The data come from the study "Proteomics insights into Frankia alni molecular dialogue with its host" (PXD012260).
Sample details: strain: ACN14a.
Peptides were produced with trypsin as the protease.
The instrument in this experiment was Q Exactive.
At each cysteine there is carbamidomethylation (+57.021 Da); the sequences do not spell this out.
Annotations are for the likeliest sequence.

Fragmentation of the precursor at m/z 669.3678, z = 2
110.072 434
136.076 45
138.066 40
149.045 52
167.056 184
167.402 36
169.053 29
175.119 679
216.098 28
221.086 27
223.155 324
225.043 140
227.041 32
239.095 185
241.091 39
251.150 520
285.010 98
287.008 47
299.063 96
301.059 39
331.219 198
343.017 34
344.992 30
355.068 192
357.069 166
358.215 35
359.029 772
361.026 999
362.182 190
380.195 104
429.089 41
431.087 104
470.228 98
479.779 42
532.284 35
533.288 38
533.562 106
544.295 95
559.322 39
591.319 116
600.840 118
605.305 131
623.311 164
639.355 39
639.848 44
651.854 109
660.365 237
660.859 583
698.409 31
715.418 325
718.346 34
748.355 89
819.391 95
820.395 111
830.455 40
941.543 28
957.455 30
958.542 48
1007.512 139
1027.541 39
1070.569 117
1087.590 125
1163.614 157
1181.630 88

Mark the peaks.
imm H (110.072), y1 (175.119), a2 (223.155), b2 (251.150), y2 (331.219), y6++ (358.215), b3-H2O (362.182), b3 (380.195), y8++ (479.779), y9++ (544.295), y10++ (600.840), b5-H2O (605.305), b5 (623.311), precursor-H2O++ (660.365), precursor-NH3++ (660.859), y6 (715.418), b7-NH3 (748.355), y7 (830.455), y8 (958.542), b9 (1007.512), y9-NH3 (1070.569), y9 (1087.590), b10 (1163.614)

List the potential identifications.
HLEKDAALERR, probability 0.99

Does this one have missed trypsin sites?
2 missed: after K4 and R10.